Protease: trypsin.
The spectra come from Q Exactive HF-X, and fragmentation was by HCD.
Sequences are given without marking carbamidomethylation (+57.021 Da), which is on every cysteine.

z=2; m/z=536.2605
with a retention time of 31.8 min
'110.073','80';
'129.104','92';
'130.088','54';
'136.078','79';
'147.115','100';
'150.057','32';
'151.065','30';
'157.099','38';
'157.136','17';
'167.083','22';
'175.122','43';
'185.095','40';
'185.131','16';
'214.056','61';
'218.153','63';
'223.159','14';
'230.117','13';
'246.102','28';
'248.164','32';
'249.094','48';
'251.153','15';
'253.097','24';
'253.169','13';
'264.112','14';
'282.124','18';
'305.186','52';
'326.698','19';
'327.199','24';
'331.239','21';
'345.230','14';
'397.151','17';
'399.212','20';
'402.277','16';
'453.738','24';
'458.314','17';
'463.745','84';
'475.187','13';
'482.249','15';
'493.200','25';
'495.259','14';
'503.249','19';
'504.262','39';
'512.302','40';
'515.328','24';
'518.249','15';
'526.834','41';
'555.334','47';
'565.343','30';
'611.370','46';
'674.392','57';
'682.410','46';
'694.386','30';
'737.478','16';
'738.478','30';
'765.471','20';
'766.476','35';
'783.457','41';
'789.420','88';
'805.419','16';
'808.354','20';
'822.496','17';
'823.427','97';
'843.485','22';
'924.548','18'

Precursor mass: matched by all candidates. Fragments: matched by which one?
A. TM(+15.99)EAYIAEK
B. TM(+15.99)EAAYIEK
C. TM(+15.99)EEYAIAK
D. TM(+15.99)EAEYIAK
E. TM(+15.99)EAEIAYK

Option C.

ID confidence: 90%
Peak identities: 129.104: y1-H2O+ | 130.088: y1-NH3+ | 136.078: Y immonium | 147.115: y1+ | 185.095: b2-CH4SO+ | 218.153: y2+ | 249.094: b2+ | 331.239: y3+ | 402.277: y4+ | 493.200: internal EEYA | 504.262: parent-CH4SO++ | 565.343: y5+ | 694.386: y6+ | 805.419: y7-H2O+ | 823.427: y7+
Probably mixed in: LREGVPIGTK (2+), giving 248.164: y2+ | 305.186: y3+ | 515.328: y5+ | 555.334: b5+ | 765.471: b7+ | 822.496: b8+